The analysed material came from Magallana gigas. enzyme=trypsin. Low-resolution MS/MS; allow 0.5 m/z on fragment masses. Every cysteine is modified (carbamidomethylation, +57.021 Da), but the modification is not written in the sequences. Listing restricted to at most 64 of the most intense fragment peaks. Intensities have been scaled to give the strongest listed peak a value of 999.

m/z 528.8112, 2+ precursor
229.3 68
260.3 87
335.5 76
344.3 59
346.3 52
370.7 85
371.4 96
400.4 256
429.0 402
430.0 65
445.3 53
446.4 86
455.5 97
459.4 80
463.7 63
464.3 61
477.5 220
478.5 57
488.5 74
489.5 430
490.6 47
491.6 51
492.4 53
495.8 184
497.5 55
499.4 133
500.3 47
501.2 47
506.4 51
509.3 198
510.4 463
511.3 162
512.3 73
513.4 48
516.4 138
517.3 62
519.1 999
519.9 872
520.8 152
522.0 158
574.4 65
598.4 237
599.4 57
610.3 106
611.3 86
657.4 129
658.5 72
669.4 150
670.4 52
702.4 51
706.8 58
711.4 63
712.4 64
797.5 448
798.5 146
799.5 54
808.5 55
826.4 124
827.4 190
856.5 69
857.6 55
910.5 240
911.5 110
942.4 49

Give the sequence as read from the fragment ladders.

A precursor at m/z 528.8112 with charge 2+ means a neutral mass of 1055.608 Da.

From a start of water plus a proton (19.018), the y ions read from the C-terminal end:
y2 260.3: +241.3 = a gap that fits K/Q + L/I (order open)
y4 459.4: +199.1 = a gap that fits A + K/Q (order open)
y6 657.4: +198.0 = a gap that fits P + T, or V + V (order open)
Delta mass, final y ion to intact peptide (MH+): 399.2 = a gap that this step does not resolve

b series read N-terminus first; origin at a proton (1.007):
b 400.4: +399.4 = a gap that this step does not resolve
b 499.4: +99.0 = V
b 598.4: +99.0 = V
b 669.4: +71.0 = A
b 797.5: +128.1 = K/Q
b 910.5: +113.0 = L/I
Step from the last b ion to MH+ less water: 128.1 = K/Q

Together the steps give [399.4]VVA(K/Q)L(K/Q), with each open stretch written as its mass. Leu and Ile weigh the same, so both are written L.

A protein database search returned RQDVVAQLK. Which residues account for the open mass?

Gap 399.4 -> RQD (399.187)
The whole peptide comes to 1055.609 Da, against 1055.608 measured.

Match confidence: high, 99%
Peak labels: y2 (260.3); y3-NH3 (371.4); b3 (400.4); y4 (459.4); b4 (499.4); b4 iso1 (500.3); b5 (598.4); b5 iso1 (599.4); y6 (657.4); y6 iso1 (658.5); b6 (669.4); b6 iso1 (670.4); b7 (797.5); b7 iso1 (798.5); b8 (910.5); b8 iso1 (911.5)